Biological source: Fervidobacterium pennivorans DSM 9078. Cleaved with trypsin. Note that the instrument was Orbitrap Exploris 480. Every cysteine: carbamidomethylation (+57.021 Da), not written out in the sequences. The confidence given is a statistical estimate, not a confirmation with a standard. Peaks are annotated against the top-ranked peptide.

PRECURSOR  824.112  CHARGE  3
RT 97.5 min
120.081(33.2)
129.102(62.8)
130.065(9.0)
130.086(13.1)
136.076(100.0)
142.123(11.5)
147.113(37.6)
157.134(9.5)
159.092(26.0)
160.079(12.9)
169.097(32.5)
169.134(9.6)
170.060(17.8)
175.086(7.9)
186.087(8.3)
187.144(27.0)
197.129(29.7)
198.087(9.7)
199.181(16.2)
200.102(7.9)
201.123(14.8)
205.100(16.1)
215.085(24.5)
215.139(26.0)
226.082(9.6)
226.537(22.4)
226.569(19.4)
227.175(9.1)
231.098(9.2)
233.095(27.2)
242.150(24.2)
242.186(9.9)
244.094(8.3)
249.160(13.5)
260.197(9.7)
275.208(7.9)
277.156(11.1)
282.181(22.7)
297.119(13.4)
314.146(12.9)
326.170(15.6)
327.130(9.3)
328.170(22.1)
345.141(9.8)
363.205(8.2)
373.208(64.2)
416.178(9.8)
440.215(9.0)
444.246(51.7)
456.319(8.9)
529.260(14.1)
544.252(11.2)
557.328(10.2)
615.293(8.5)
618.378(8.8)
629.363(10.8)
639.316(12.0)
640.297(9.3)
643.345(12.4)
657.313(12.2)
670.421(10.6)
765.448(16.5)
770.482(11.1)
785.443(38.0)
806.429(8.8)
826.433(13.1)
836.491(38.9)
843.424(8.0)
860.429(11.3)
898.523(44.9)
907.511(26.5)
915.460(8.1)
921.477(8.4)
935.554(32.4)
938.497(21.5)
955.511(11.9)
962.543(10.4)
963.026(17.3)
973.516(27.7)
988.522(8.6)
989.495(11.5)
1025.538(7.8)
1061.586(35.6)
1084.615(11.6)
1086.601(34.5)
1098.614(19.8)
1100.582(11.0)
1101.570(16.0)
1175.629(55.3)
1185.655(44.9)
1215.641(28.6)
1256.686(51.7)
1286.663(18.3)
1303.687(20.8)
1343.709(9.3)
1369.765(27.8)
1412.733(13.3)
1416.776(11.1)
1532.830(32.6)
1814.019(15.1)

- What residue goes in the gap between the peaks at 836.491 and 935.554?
  Measured gap 99.063 versus residue mass 99.068: a match to valine (V).

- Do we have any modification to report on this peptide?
  Negative.

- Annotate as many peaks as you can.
  y1+ +K = 147.113, y2+ +K = 275.208, y5+ +TEL = 618.378, y6+ +F = 765.448, y7+ +A = 836.491, y8+ +V = 935.554, y9+ +Y = 1098.614, y10+ +S = 1185.655, y11+ +A = 1256.686, y12+ +L = 1369.765, y13+ +Y = 1532.830, y16+ +PAI = 1814.019, y16++ = 907.511, b2+ +LT = 215.139, b5+ +ENA = 529.260, b6+ +Q = 657.313, b9+ +PAI = 938.497, b10+ +Y = 1101.570, y1-H2O+ = 129.102, y1-NH3+ = 130.086, y17-H2O++ = 962.543, y17-NH3++ = 963.026, b2-H2O+ = 197.129, b3-H2O+ = 326.170, b4-H2O+ = 440.215, b6-H2O+ = 639.316, b6-NH3+ = 640.297, b9-NH3+ = 921.477, a2+ = 187.144, int(PAI) = 282.181, int(NAQ) = 314.146, int(TEN-H2O) = 327.130, int(TEN) = 345.141, int(TENA) = 416.178, int(PAIYLA) = 629.363, F immonium = 120.081, Y immonium = 136.076

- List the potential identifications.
  LTENAQPAIYLASYVAFTELKK
ID confidence: near certain, 99%
Further peaks fit a co-eluting peptide: MTLQNYIDLIAPEK [z=2] - b2+ = 233.095, y3+ = 373.208, y4+ = 444.246, y5+ = 557.328, y7+ = 785.443, y8+ = 898.523, y9+ = 1061.586, y10+ = 1175.629, y11+ = 1303.687, y12+ = 1416.776